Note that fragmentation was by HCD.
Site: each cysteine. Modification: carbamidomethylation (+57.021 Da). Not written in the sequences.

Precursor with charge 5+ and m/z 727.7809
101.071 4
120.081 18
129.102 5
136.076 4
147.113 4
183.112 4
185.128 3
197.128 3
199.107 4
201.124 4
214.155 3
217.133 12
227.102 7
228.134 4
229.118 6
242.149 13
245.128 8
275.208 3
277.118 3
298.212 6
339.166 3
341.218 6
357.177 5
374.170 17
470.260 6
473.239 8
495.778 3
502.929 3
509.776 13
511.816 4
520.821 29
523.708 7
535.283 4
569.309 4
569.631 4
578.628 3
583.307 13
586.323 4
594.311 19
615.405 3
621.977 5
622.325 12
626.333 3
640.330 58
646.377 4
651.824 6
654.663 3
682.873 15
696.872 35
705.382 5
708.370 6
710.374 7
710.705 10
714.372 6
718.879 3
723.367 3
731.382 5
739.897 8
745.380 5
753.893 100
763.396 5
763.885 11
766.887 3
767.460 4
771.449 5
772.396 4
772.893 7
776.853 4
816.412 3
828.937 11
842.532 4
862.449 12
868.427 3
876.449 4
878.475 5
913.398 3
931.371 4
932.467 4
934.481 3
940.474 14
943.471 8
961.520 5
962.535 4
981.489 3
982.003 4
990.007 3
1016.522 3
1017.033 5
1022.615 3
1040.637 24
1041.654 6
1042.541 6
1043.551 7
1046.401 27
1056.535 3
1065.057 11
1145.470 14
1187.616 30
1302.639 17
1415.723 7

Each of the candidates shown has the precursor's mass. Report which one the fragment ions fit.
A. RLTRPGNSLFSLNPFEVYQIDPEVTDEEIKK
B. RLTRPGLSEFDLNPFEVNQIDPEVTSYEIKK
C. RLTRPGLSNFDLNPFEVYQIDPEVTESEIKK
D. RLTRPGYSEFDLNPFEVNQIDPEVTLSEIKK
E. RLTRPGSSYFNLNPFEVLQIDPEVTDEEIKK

Candidate E. Matching the b and y ions to the spectrum gives 14 for A, 4 for B, 4 for C, 4 for D and 26 for E.

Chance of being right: 99%
Fragment annotation: 753.89: b13++, 640.33: b11++, 696.87: b12++, 1187.62: y10, 594.31: y10++, 120.08: F immonium, 1302.64: y11, 374.17: int(PFE), 940.47: b16++, 509.78: b9++, 242.15: int(LQ), 583.31: b10++, 217.13: int(PF-CO), 862.45: y7, 1065.06: y18++, 828.94: y14++, 763.89: y13-NH3++, 710.71: y18+++ isotope, 473.24: int(PFEV), 245.13: int(PF), 772.89: y13++ isotope, 227.10: int(PE), 1415.72: y12, 710.37: y18+++, 470.26: int(EVLQ), 341.22: int(VLQ), 651.82: y11++, 229.12: int(EV), 708.37: y12++, 357.18: int(QID), 763.40: y13-H2O++, 961.52: y8, 745.38: b13-NH3++, 878.48: y15++, 129.10: y1-H2O, 136.08: Y immonium, 199.11: int(PE-CO), 586.32: int(PFEVL), 772.40: y13++, 147.11: y1, 646.38: y5, 101.07: Q immonium, 228.13: int(NL), 201.12: int(VT), 535.28: b14+++, 183.11: int(VT-H2O), 502.93: b13+++, 990.01: b17++, 981.49: b17-NH3++, 1016.52: y17++, 1056.54: y18-NH3++, 934.48: y16-NH3++, 214.16: int(LQ-CO), 277.12: int(FE), 275.21: y2